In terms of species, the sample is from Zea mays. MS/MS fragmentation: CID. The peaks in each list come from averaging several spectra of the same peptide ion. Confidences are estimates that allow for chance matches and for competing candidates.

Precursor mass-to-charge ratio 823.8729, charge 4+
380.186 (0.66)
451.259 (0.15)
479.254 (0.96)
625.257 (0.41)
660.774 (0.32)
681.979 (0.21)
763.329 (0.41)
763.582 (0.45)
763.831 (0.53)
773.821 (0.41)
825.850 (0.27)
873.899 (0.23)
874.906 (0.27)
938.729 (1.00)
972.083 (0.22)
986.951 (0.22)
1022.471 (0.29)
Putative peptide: IEHVPSTQFHDRPSDPEAPEEKEEDMDK - tentative
Annotation:
380.186 (0.66) [b3]
451.259 (0.15) [a4]
479.254 (0.96) [b4]
625.257 (0.41) [y10^2]
660.774 (0.32) [y11^2]
681.979 (0.21) [b18^3]
763.329 (0.41) [y26^4]
763.582 (0.45) [y26^4 iso1]
763.831 (0.53) [y26^4 iso2]
773.821 (0.41) [y13^2]
825.850 (0.27) [unknown]
873.899 (0.23) [b15^2]
874.906 (0.27) [unknown]
938.729 (1.00) [y24^3]
972.083 (0.22) [unknown]
986.951 (0.22) [b17^2]
1022.471 (0.29) [b18^2]